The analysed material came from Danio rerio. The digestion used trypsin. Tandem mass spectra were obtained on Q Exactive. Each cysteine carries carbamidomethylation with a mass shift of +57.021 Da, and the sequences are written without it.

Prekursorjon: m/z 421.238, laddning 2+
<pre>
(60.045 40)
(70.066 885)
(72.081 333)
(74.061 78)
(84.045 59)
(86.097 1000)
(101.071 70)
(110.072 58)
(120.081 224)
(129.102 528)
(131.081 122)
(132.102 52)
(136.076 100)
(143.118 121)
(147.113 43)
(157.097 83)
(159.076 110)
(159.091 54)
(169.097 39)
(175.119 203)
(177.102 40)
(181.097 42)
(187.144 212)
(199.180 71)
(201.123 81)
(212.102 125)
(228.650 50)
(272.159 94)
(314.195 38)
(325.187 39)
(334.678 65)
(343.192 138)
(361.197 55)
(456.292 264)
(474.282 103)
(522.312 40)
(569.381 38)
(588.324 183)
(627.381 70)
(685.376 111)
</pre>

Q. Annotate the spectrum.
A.
| m/z | ion |
|---|---|
| 70.066 | immonium P |
| 72.081 | immonium V |
| 86.097 | immonium L/I |
| 129.102 | a2 |
| 157.097 | b2 |
| 159.091 | immonium W |
| 175.119 | y1 |
| 212.102 | internal PN |
| 325.187 | internal PNL |
| 334.678 | y5-NH3^2+ |
| 343.192 | y5^2+ |
| 361.197 | y2 |
| 474.282 | y3 |
| 588.324 | y4 |
| 685.376 | y5 |

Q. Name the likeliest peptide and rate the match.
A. GVPNLWR, 0.95